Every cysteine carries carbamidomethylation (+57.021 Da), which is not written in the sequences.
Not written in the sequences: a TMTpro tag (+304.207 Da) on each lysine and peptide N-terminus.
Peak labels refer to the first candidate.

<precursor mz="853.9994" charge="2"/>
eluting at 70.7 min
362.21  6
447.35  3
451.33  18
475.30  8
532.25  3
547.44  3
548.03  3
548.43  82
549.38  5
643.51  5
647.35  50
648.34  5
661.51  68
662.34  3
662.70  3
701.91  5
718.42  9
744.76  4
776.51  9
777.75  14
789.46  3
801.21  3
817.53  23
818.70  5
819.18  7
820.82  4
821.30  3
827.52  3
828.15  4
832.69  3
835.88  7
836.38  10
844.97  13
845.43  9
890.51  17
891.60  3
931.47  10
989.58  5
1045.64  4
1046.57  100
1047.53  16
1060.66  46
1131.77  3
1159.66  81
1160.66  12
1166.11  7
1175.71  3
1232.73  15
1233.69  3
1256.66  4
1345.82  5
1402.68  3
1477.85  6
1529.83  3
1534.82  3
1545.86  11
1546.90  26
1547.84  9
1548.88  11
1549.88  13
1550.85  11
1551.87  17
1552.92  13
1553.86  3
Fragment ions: 451.33 y1 +K, 548.43 y2 +P, 661.51 y3 +L, 776.51 y4 +D, 890.51 y5 +N, 989.58 y6 +V, 1060.66 y7 +A, 1175.71 y8 +N(+0.98), 1232.73 y9 +G, 1345.82 y10 +I, 362.21 b1 +G, 475.30 b2 +I, 532.25 b3 +G, 647.35 b4 +N(+0.98), 718.42 b5 +A, 817.53 b6 +V, 931.47 b7 +N, 1046.57 b8 +D, 1159.66 b9 +L, 1256.66 b10 +P, 643.51 y3-H2O, 447.35 a2, 789.46 a6, 844.97 precursor-H2O^2, 549.38 y2 isotope, 648.34 b4 isotope, 662.34 y3 isotope, 818.70 b6 isotope, 891.60 y5 isotope, 1047.53 b8 isotope, 1160.66 b9 isotope, 1233.69 y9 isotope
Ranked matches:
1) GIGN(+0.98)AVNDLPK (prob. 0.99)
PTMs: deamidation on N4; Calculated monoisotopic mass: 1705.9860 Da; Error: -1.0 ppm; Explained intensity: 74%; From protein: Iron(III) dicitrate transport system, periplasmic iron-binding protein FecB (KY5_3421, A0A291Q9R6); Protein positions: 173-183; Organism: Streptomyces formicae; Measured neutral mass: 1705.984 Da

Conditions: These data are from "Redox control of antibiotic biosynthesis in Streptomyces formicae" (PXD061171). Material from Streptomyces formicae was analysed. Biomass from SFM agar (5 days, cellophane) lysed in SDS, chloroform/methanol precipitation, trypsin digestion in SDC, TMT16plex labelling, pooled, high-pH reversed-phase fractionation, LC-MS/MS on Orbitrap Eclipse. Sample details: material: whole-cell biomass; medium: SFM agar; time: 5 days growth. The proteins were cleaved with trypsin. Fragmentation by CID; spectra measured on Orbitrap Eclipse. Expect fragment mass errors of up to 0.5 m/z.